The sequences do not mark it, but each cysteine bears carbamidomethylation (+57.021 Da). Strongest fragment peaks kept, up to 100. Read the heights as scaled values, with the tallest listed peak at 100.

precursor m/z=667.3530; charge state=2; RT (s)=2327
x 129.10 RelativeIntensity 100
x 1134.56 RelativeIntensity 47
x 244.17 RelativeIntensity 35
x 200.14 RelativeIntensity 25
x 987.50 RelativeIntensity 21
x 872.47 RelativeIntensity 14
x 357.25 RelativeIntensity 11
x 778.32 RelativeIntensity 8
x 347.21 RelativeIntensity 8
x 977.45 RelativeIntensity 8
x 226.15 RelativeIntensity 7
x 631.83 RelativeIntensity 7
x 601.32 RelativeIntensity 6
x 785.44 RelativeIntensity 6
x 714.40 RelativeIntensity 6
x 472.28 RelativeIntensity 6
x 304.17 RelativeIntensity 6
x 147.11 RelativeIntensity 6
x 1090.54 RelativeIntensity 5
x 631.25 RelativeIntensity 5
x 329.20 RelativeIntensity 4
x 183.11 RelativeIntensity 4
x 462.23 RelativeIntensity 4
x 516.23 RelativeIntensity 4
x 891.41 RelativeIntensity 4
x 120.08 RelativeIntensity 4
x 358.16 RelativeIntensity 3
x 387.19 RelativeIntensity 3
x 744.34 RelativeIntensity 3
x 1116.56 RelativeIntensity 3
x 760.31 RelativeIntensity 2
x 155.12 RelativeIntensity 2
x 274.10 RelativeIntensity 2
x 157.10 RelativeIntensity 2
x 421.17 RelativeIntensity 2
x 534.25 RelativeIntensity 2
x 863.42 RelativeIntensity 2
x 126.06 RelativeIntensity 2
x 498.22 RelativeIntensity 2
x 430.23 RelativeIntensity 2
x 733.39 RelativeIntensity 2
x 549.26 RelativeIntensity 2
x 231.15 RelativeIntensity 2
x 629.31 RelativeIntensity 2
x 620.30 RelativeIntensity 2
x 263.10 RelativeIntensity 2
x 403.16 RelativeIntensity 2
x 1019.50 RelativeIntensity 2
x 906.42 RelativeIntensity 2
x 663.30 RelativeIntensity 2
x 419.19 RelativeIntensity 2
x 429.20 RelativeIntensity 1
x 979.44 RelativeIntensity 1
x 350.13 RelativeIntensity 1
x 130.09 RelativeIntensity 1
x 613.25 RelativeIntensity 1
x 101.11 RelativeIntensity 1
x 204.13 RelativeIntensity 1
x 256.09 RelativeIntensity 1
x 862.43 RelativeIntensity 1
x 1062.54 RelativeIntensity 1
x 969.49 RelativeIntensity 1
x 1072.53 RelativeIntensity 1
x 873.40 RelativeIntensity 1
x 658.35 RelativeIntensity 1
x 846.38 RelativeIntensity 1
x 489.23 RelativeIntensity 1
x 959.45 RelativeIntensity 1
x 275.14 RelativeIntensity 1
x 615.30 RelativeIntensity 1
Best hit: AKFDSALEDLPK
Match probability: 99%
Alternative assignments: none close
Calculated monoisotopic mass: 1332.6925 Da; Mass error: -0.8 ppm; Explained intensity: 85%; Bond coverage: 11 of 11; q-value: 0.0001; Observed mass: 1332.691 Da; Order not shown by the fragments: none
Fragment annotation:
* 101.11 = imm. K
* 120.08 = imm. F
* 129.10 = y1-H2O
* 130.09 = y1-NH3
* 147.11 = y1
* 183.11 = b2-NH3
* 200.14 = b2
* 226.15 = y2-H2O
* 244.17 = y2
* 256.09 = int. DSA-H2O
* 263.10 = int. FD
* 274.10 = int. DSA
* 329.20 = b3-H2O
* 347.21 = b3
* 350.13 = int. FDS
* 357.25 = y3
* 358.16 = int. LED
* 387.19 = int. DSAL
* 421.17 = int. FDSA
* 429.20 = int. ALED
* 462.23 = b4
* 472.28 = y4
* 489.23 = b9²⁺
* 549.26 = b5
* 601.32 = y5
* 620.30 = b6
* 631.83 = y11²⁺
* 658.35 = prec-H2O²⁺
* 714.40 = y6
* 733.39 = b7
* 785.44 = y7
* 862.43 = b8
* 872.47 = y8
* 959.45 = b9-H2O
* 969.49 = y9-H2O
* 977.45 = b9
* 987.50 = y9
* 1062.54 = a10
* 1072.53 = b10-H2O
* 1090.54 = b10
* 1116.56 = y10-H2O
* 1134.56 = y10

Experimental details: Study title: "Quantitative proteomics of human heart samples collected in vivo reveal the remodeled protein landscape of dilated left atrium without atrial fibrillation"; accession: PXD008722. Biological source: Homo sapiens. Conditions of this sample: material: right atrium biopsy; clinical group: mitral valve regurgitation; fraction: 4. Protease used: trypsin. Instrument used: Q Exactive. Fragmentation used: HCD.